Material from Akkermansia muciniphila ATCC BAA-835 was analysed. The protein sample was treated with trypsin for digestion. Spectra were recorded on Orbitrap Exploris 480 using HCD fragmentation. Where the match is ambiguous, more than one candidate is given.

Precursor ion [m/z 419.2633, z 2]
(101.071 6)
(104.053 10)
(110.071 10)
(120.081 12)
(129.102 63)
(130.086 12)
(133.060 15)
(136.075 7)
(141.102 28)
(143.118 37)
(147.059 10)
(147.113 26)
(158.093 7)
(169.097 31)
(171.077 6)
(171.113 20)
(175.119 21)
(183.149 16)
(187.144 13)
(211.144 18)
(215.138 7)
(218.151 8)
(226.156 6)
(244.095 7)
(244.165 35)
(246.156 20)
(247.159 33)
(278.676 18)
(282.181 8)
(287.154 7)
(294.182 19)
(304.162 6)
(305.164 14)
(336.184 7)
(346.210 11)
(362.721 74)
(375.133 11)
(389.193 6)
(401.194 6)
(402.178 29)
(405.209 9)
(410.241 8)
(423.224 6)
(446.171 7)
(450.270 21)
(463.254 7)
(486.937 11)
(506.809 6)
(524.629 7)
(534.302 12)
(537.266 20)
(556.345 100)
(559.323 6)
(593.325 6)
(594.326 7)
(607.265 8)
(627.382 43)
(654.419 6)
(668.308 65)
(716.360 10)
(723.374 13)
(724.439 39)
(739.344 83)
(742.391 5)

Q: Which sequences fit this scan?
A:
1) LPAPLAQK (0.98)

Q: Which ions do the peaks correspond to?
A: 147.113 is y1, 346.210 is y3, 556.345 is y5, 278.676 is y5(2+), 627.382 is y6, 724.439 is y7, 362.721 is y7(2+), 211.144 is b2, 282.181 is b3, 129.102 is y1-18, 130.086 is y1-17, 183.149 is a2, 410.241 is internal-PLAQ, 450.270 is internal-PAPLA, 101.071 is immonium Q